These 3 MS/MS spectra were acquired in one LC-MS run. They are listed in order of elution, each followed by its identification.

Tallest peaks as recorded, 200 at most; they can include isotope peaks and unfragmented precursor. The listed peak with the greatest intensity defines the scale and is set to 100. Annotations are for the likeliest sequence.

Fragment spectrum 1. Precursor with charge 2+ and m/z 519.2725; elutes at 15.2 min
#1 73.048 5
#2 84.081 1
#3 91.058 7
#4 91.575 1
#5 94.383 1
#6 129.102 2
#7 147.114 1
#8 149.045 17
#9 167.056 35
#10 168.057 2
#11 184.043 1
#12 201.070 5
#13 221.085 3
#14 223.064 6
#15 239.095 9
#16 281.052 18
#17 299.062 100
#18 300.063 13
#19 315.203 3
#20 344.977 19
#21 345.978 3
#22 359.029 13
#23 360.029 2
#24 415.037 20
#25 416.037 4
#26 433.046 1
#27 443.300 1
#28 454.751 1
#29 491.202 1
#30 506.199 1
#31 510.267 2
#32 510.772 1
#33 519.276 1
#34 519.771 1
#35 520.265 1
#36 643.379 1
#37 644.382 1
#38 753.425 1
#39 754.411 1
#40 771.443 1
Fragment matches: 147.114 (y1 +K), 315.203 (y3 +PA), 443.300 (y4 +K), 643.379 (y6 +EA), 771.443 (y7 +Q), 454.751 (y8(2+) +H), 129.102 (y1-H2O), 753.425 (y7-H2O), 754.411 (y7-NH3), 506.199 (b4-H2O), 510.267 (parent-H2O(2+)), 519.276 (parent(2+)), 84.081 (Imm-K-NH3), 510.772 (parent-H2O(2+) 13C), 644.382 (y6 13C)
Shortlist: {"EHQEAKPAK": 0.90}
Modifications: none | Molecular formula: C44H72N14O15 | Bond coverage: 6 of 8 | Neutral mass: 1036.530 Da

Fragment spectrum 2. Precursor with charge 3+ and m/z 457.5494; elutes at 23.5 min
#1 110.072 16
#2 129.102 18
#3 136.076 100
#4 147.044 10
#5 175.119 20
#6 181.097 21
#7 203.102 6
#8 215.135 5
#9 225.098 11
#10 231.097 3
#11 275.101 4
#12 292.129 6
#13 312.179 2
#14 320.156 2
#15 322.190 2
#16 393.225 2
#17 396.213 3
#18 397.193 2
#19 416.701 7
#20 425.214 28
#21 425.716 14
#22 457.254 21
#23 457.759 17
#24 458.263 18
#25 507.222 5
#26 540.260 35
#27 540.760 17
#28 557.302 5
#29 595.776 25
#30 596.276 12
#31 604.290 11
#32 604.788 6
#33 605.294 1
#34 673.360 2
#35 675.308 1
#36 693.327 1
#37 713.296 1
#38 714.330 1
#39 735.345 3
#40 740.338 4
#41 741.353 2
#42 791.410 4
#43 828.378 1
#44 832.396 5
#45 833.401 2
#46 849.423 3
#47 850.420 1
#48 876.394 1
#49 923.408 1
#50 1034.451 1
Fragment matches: 175.119 (y1 +R), 849.423 (y6), 425.214 (y6(2+)), 540.260 (y8(2+) +TE), 604.290 (y9(2+) +Q), 292.129 (b2 +YQ), 735.345 (y5-NH3), 832.396 (y6-NH3), 416.701 (y6-NH3(2+)), 595.776 (y9-NH3(2+)), 275.101 (b2-NH3), 203.102 (TE-CO internal), 231.097 (TE internal), 675.308 (PYERE internal), 136.076 (Imm-Y), 425.716 (y6(2+) 13C), 540.760 (y8(2+) 13C), 596.276 (y9-NH3(2+) 13C), 604.788 (y9(2+) 13C), 605.294 (y9(2+) 13C2), 833.401 (y6-NH3 13C), 850.420 (y6 13C)
Shortlist: {"YQTEPYERER": 0.90}
Modifications: none | Molecular formula: C59H87N17O21 | Bond coverage: 4 of 9 | Neutral mass: 1369.626 Da

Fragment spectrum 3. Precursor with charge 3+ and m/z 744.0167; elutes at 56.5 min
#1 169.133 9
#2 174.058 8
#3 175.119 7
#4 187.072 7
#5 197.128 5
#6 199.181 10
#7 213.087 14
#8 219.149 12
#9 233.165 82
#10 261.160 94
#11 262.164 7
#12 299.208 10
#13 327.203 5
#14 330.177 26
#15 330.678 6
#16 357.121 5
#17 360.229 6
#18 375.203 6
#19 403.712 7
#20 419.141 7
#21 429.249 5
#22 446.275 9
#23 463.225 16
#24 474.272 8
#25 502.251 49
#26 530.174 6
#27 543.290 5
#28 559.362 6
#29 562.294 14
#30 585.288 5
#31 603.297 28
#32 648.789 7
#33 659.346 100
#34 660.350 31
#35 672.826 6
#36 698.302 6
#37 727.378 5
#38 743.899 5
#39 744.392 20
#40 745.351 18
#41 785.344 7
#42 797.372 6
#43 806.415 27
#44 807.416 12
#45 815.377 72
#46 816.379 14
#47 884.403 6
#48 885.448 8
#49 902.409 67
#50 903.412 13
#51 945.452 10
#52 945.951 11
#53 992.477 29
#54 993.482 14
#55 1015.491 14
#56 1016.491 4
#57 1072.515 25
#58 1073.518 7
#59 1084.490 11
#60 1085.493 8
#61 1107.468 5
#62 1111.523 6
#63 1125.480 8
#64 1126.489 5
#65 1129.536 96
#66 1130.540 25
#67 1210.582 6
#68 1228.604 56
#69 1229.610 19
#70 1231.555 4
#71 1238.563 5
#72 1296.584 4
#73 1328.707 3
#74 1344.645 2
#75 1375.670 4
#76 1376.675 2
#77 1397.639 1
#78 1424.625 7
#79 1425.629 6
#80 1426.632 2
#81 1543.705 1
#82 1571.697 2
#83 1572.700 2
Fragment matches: 175.119 (y1 +R), 463.225 (y4 +SNS), 562.294 (y5 +V), 659.346 (y6 +P), 330.177 (y6(2+)), 806.415 (y7 +F), 403.712 (y7(2+)), 992.477 (y9 +GE), 945.452 (y17(2+)), 1125.480 (b11), 1238.563 (b12 +L), 1424.625 (b14 +GE), 1571.697 (b15 +F), 1107.468 (b11-H2O), 1543.705 (a15), 330.678 (y6(2+) 13C), 660.350 (y6 13C), 807.416 (y7 13C), 945.951 (y17(2+) 13C), 993.482 (y9 13C), 1126.489 (b11 13C), 1425.629 (b14 13C), 1426.632 (b14 13C2), 1572.700 (b15 13C)
Shortlist: {"GAPDPRVDDDSLGEFPVSNSR": 0.90}
Modifications: none | Molecular formula: C93H144N28O36 | Bond coverage: 8 of 20 | Neutral mass: 2229.028 Da
Apparently also in the isolation window: IFVGGLSPDTPEEK, 2+, precursor 744.88. Ions: 261.160 (b2), 360.229 (b3), 474.272 (b5), 502.251 (y4), 603.297 (y5), 815.377 (y7), 902.409 (y8), 1015.491 (y9), 1072.515 (y10), 1129.536 (y11), 1228.604 (y12), 1375.670 (y13)

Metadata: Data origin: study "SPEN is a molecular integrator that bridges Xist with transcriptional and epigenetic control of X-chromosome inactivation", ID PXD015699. The sample was taken from Mus musculus. Sample details: material: nuclear extract; extract: GFP-trap immunoprecipitate. The digest was prepared with trypsin. The fragmentation method was HCD, and the measurements were made on Q Exactive HF-X.